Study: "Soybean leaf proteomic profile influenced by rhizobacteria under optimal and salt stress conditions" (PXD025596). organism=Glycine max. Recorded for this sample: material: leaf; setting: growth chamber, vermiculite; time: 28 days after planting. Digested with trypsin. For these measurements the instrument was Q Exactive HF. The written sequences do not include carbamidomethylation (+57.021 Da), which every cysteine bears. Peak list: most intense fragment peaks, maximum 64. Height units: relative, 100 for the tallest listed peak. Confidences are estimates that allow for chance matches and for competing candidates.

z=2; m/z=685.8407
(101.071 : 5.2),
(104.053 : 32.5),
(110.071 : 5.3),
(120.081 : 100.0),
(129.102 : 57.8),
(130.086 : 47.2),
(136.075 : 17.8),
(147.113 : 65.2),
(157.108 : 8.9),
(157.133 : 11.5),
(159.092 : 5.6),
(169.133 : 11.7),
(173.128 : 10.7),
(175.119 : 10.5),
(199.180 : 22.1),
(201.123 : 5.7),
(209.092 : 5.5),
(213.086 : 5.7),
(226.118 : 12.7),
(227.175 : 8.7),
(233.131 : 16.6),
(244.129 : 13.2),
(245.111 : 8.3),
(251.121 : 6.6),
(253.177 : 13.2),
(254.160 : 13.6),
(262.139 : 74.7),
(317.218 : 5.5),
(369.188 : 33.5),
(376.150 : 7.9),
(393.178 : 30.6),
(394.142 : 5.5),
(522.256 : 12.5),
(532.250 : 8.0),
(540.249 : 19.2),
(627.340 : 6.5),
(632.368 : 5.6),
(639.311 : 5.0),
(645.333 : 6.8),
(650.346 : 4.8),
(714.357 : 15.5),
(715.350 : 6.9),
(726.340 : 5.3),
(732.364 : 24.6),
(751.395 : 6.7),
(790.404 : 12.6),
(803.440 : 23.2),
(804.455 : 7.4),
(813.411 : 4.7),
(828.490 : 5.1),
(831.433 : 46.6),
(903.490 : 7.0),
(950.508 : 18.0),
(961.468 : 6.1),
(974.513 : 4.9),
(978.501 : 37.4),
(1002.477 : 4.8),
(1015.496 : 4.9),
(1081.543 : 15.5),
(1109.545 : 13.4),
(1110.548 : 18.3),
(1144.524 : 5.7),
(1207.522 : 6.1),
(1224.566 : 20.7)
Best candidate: RPDYISVFMDK, 99%
Formula: C62H95N15O18S
Calculated mass: 1369.6700 Da
Precursor mass error: -2.3 ppm
Intensity explained: 76%
Cleavages seen: 9 of 10
Residues the ladder does not order: R1-P2
Labelled peaks: M immonium = 104.053, F immonium = 120.081, y1-18 = 129.102, y1-17 = 130.086, Y immonium = 136.075, y1 = 147.113, int(IS-28) = 173.128, int(IS) = 201.123, int(PD) = 213.086, y2-18 = 244.129, y2-17 = 245.111, b2 = 254.160, y2 = 262.139, b3 = 369.188, y3-17 = 376.150, y3 = 393.178, int(FMD) = 394.142, b4 = 532.250, y4 = 540.249, y5 = 639.311, b5 = 645.333, b6-18 = 714.357, y6 = 726.340, b6 = 732.364, a7 = 803.440, b7 = 831.433, a8 = 950.508, b8-17 = 961.468, b8 = 978.501, a9 = 1081.543, b9 = 1109.545, b9 M+1 = 1110.548, b10 = 1224.566